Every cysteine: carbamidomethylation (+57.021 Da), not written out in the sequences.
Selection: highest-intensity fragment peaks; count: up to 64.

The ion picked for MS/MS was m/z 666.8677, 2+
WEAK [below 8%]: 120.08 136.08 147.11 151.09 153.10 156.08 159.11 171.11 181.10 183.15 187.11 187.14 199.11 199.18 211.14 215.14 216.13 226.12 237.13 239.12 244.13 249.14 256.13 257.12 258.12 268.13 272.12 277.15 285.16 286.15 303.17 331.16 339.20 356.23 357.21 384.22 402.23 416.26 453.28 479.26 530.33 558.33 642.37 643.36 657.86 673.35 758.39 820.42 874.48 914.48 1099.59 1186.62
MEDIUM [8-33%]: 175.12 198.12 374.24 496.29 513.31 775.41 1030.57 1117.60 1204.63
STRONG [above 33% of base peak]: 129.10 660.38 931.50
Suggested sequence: KSSVGVDFPLQR, probability 99%
Formula: C59H97N17O18
Mass error: +0.8 ppm
Explained intensity: 75%
Bond coverage: 9 of 11
Precursor neutral mass: 1331.721 Da
Peak identities:
mz,ion
120.08,Imm-F
159.11,internal SV-CO
175.12,y1
183.15,internal PL-CO
187.11,internal SV
198.12,b2-H2O
199.11,b2-NH3
211.14,internal PL
216.13,b2
226.12,internal SVG-H2O
244.13,internal SVG
272.12,internal GVD
285.16,b3-H2O
286.15,y2-NH3
331.16,internal SSVG
339.20,internal PLQ
374.24,a4
384.22,b4-H2O
402.23,b4
416.26,y3
496.29,y4-NH3
513.31,y4
530.33,a6
558.33,b6
643.36,y5-NH3
657.86,parent-H2O++
660.38,y5
673.35,b7
758.39,y6-NH3
775.41,y6
820.42,b8
874.48,y7
914.48,y8-NH3
931.50,y8
1099.59,y10-H2O
1117.60,y10
1186.62,y11-H2O
1204.63,y11

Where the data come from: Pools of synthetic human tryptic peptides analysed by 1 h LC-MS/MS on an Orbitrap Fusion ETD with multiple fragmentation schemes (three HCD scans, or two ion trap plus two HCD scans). Tandem mass spectra were obtained by HCD. These are synthetic peptides, not a digest.